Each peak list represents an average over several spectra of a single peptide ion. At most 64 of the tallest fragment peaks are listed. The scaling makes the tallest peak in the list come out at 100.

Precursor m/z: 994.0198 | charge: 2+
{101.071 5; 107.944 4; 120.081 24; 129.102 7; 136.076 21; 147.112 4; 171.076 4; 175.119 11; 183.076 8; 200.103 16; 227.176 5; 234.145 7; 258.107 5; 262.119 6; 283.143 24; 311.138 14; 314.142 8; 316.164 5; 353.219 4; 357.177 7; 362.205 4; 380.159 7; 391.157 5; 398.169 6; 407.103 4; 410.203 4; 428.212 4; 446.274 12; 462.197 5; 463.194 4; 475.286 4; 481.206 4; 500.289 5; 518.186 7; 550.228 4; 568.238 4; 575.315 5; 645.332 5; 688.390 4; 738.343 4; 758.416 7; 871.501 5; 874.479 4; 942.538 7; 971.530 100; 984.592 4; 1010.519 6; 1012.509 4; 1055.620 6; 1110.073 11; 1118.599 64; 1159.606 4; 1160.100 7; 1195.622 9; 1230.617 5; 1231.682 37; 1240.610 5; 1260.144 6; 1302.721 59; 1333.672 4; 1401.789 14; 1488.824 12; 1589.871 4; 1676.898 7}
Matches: {"FYSTSVALFPWLEGTIR": "99%"}
Modified residues: none
Elemental formula: C96H139N21O25
Calculated mass: 1986.0251 Da
Share of listed intensity explained: 64%
Bond coverage: 12 of 16
From protein: Uncharacterized lipoprotein GfcD (gfcD, P75882)
Protein positions: 68-84
Protein's organism: Escherichia coli
Order not shown by the fragments: F1-Y2, W11-L12, G14-I16
Ion assignments:
{101.071 5 ?; 107.944 4 ?; 120.081 24 immonium F; 129.102 7 ?; 136.076 21 immonium Y; 147.112 4 ?; 171.076 4 ?; 175.119 11 y(1); 183.076 8 ?; 200.103 16 ?; 227.176 5 ?; 234.145 7 ?; 258.107 5 ?; 262.119 6 ?; 283.143 24 a(2); 311.138 14 b(2); 314.142 8 ?; 316.164 5 ?; 353.219 4 ?; 357.177 7 ?; 362.205 4 ?; 380.159 7 b(3)-H2O; 391.157 5 ?; 398.169 6 b(3); 407.103 4 ?; 410.203 4 ?; 428.212 4 ?; 446.274 12 y(4); 462.197 5 ?; 463.194 4 ?; 475.286 4 ?; 481.206 4 b(4)-H2O; 500.289 5 ?; 518.186 7 ?; 550.228 4 ?; 568.238 4 b(5)-H2O; 575.315 5 y(5); 645.332 5 ?; 688.390 4 ?; 738.343 4 b(7)-H2O; 758.416 7 ?; 871.501 5 ?; 874.479 4 y(7); 942.538 7 ?; 971.530 100 y(8); 984.592 4 ?; 1010.519 6 ?; 1012.509 4 ?; 1055.620 6 ?; 1110.073 11 ?; 1118.599 64 y(9); 1159.606 4 ?; 1160.100 7 ?; 1195.622 9 ?; 1230.617 5 ?; 1231.682 37 y(10); 1240.610 5 ?; 1260.144 6 ?; 1302.721 59 y(11); 1333.672 4 ?; 1401.789 14 y(12); 1488.824 12 y(13); 1589.871 4 y(14); 1676.898 7 y(15)}

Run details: Biological source: Escherichia coli. Fragment ions were generated by HCD.